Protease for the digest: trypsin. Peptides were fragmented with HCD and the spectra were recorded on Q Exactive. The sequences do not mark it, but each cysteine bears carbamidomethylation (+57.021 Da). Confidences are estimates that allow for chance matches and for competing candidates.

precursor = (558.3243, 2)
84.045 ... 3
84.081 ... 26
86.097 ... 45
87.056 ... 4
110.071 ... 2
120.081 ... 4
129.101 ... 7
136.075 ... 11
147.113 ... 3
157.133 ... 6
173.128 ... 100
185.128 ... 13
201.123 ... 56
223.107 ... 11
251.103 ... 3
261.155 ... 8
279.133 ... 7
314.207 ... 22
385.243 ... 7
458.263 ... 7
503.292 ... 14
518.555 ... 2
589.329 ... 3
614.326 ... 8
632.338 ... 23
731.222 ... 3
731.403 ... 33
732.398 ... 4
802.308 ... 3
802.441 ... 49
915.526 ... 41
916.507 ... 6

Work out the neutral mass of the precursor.
1114.634 Da, from (m/z − 1.00728) × 2.

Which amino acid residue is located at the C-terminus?
Lysine, i.e. K.

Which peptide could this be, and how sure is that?
SILAVEK[+114.0429]NK (confidence 0.99)

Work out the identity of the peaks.
84.045: E-18 immonium, 84.081: K-17 immonium, 86.097: L/I immonium, 87.056: N immonium, 129.101: y1-18, 147.113: y1, 157.133: int(LA-28), 173.128: a2, 185.128: int(LA), 201.123: b2, 261.155: y2, 314.207: b3, 385.243: b4, 458.263: y7^2, 503.292: y3, 614.326: y4-18, 632.338: y4, 731.403: y5, 802.441: y6, 915.526: y7

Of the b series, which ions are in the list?
b2, b3 and b4.